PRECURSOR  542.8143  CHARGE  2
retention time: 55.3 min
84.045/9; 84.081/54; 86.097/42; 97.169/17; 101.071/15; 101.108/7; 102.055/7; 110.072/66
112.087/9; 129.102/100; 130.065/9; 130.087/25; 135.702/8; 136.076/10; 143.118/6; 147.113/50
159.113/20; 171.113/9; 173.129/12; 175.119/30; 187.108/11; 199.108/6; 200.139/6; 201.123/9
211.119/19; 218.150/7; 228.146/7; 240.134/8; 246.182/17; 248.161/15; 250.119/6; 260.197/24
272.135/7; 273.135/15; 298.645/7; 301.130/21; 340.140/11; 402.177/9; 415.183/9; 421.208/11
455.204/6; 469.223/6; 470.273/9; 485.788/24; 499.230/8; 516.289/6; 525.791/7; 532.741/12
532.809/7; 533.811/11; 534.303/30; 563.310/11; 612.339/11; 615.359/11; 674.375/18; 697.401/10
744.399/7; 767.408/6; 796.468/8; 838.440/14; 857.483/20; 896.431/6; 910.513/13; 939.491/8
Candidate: ARLEVQVNR (near certain)
PTMs: none
Bonds covered: 7 of 8
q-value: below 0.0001
Species: Drosophila melanogaster
Neutral mass: 1083.614 Da
Residues the ladder does not order: A1-R2
Annotation:
84.05,imm(E-H2O)
86.10,imm(L/I)
101.07,imm(Q)
102.06,imm(E)
112.09,imm(R-NH3)
175.12,y1
211.12,b2-NH3
228.15,b2
272.14,y2-NH3
470.27,b4
516.29,y4
533.81,precursor-H2O++
534.30,precursor-NH3++
615.36,y5
697.40,b6
744.40,y6
796.47,b7
857.48,y7
910.51,b8

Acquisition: Organism(s): Drosophila melanogaster. Recorded for this sample: strain: S2R+; material: cells; genotype: control knockdown (lacZ dsRNA). Digestion: trypsin. Instrument and fragmentation method: Q Exactive Plus, HCD.